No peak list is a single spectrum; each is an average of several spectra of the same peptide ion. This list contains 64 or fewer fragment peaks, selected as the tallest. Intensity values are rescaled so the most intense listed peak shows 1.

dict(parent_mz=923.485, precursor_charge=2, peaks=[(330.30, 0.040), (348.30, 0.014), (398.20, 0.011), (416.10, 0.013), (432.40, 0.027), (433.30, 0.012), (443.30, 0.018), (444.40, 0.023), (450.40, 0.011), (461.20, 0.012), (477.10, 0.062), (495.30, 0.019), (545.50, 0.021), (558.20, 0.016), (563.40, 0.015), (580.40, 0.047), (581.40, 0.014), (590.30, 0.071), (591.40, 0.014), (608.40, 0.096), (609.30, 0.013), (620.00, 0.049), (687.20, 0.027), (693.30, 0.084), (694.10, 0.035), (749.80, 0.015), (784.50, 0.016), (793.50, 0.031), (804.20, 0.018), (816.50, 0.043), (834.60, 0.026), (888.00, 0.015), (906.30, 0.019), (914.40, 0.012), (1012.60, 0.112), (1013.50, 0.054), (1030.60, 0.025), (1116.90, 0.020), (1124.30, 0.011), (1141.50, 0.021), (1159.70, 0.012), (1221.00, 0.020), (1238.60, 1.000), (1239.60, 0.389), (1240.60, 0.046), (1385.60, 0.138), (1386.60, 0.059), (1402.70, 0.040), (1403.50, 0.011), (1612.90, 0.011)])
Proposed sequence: FLSLFPEPVEENPLSK
Confidence: very strong, 99%
Mods: none; Cleavages seen: 7 of 15; Protein: SAGA complex/NuA4 acetyltransferase complex subunit Tra1 (tra1, Q9HFE8); Protein positions: 1979-1994; Species: Schizosaccharomyces pombe
What each peak is:
444.40 → y4
580.40 → a5
590.30 → b5-H2O
591.40 → b5-H2O M+1
608.40 → b5
609.30 → b5 M+1
620.00 → y11 2+
693.30 → y12 2+
793.50 → y14 2+
834.60 → b7
1012.60 → y9
1013.50 → y9 M+1
1030.60 → b9
1238.60 → y11
1239.60 → y11 M+1
1385.60 → y12 or b12-NH3
1402.70 → b12
1403.50 → b12 M+1
1612.90 → b14

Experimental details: Taxon: Schizosaccharomyces pombe. The method of fragmentation was CID. MS2 resolution: low (0.5 m/z tolerance).